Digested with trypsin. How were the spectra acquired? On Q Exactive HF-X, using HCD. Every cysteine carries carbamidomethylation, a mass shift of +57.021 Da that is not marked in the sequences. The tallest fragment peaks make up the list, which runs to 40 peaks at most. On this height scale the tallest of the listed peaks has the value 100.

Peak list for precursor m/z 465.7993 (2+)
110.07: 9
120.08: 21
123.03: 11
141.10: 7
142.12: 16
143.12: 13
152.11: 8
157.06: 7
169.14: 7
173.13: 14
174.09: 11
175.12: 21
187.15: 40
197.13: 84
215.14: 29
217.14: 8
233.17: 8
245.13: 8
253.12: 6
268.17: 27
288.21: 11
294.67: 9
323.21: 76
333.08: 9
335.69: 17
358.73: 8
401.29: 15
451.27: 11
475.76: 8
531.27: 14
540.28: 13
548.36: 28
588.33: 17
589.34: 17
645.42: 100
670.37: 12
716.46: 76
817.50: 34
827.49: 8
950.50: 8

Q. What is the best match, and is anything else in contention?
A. LTAPFILR
Conf.: confident, 99%

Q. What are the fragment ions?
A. y1 175.12 | y2 288.21 | y3 401.29 | y4 548.36 | y5 645.42 | y5^2 323.21 | y6 716.46 | y6^2 358.73 | y7 817.50 | b2 215.14 | b2-18 197.13 | b3-18 268.17 | a2 187.15 | internal-PF-28 217.14 | internal-PF 245.13 | F immonium 120.08

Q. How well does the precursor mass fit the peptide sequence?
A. theoretical_mz=465.7922; error=+15.3 ppm.

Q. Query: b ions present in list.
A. b2.

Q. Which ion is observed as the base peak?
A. The peak at m/z 645.42 is assigned to y5, which represents the last 5 residues (PFILR), charge 1+.